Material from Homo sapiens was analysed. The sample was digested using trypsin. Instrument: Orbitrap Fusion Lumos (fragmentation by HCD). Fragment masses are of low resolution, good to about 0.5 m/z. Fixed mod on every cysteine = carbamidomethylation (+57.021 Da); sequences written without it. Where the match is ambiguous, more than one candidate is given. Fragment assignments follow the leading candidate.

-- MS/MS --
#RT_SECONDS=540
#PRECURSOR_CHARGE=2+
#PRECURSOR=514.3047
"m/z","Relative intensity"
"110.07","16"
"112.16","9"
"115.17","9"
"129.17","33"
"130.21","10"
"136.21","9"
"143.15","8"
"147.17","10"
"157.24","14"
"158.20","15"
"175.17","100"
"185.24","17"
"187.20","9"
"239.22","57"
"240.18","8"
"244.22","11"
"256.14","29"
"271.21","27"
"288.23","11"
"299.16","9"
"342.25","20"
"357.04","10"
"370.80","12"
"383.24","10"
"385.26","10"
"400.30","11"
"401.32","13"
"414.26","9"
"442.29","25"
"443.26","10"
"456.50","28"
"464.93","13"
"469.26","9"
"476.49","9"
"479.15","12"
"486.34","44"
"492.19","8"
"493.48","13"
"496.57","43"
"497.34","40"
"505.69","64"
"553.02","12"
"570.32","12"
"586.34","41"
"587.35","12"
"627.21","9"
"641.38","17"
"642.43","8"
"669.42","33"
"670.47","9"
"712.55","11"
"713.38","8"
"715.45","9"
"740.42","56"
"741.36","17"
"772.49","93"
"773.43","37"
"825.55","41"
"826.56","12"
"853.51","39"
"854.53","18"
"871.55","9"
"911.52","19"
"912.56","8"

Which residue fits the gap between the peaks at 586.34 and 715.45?
The gap amounts to 129.11; the matching residue is glutamate (E) at residue mass 129.04.

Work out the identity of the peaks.
175.17 (y1); 239.22 (b2-NH3); 256.14 (b2); 271.21 (y2-NH3); 288.23 (y2); 342.25 (y3-NH3); 414.26 (a4); 442.29 (b4); 443.26 (b4 iso1); 464.93 (y9 2+); 505.69 (parent-H2O 2+); 570.32 (b6); 586.34 (y6); 587.35 (y6 iso1); 669.42 (b7); 670.47 (b7 iso1); 715.45 (y7); 740.42 (b8); 741.36 (b8 iso1); 772.49 (y8); 773.43 (y8 iso1); 853.51 (b9); 854.53 (b9 iso1); 911.52 (y9-NH3); 912.56 (y9-NH3 iso1)

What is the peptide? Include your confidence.
VRGEAGVALR
Estimated confidence: high

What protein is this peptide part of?
Tripartite motif-containing protein 72 (TRIM72, Q6ZMU5), residues 197 to 206.

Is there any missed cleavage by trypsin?
Total missed: 1 (after R2).